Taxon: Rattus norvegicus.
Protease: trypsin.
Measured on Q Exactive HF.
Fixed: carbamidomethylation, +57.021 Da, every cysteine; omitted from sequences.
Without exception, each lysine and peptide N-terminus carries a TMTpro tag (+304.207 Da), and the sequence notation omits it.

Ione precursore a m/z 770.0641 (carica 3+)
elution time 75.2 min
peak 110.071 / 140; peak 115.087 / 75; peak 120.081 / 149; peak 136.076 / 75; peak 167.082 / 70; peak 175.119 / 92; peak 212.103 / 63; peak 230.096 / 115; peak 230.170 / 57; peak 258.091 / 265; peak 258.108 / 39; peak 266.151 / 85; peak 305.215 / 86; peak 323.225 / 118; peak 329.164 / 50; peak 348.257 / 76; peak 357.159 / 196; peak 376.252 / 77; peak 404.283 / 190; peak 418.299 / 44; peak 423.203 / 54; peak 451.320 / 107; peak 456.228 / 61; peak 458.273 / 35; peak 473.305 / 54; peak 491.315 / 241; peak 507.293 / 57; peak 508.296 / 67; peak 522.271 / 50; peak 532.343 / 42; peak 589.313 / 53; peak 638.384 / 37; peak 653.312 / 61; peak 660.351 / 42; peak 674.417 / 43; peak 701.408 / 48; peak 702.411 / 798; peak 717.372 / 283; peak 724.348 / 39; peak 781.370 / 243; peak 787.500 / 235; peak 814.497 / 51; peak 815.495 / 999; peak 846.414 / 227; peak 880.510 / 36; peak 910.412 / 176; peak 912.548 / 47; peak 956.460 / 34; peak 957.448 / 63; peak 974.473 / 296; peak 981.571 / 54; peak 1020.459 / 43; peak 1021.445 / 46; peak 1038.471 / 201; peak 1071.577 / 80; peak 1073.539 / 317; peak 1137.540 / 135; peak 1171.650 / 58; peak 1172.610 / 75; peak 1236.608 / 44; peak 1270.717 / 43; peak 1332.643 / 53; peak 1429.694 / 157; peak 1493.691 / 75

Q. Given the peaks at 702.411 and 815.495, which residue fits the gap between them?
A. Gap of 113.084 observed, consistent with residue mass 113.084 for leucine or isoleucine (L/I).

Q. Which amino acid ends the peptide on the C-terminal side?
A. R, that is, arginine.

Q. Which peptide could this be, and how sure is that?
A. VSPNLPCVVQEGAMVM(+15.99)TR
Confidence: 99%

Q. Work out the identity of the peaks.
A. 175.12: y1; 212.10: y3++; 230.10: internal PC-CO; 258.09: internal PC; 258.11: internal QE; 305.22: tag ion; 357.16: internal PCV; 404.28: b1; 423.20: y3; 456.23: internal PCVV; 458.27: y4-CH4SO; 473.31: b2-H2O; 491.32: b2; 522.27: y4; 589.31: y5-CH4SO; 653.31: y5; 660.35: y6-CH4SO; 674.42: a4; 702.41: b4; 717.37: y7-CH4SO; 724.35: y6; 781.37: y7; 787.50: a5; 815.50: b5; 846.41: y8-CH4SO; 910.41: y8; 912.55: b6; 974.47: y9-CH4SO; 1020.46: y9-H2O; 1021.45: y9-NH3; 1038.47: y9; 1073.54: y10-CH4SO; 1137.54: y10; 1171.65: b8; 1172.61: y11-CH4SO; 1236.61: y11; 1270.72: b9; 1332.64: y12-CH4SO; 1429.69: y13-CH4SO; 1493.69: y13

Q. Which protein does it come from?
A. Pyrroline-5-carboxylate reductase 3 (Pycr3, Q5PQJ6), residues 123 to 140.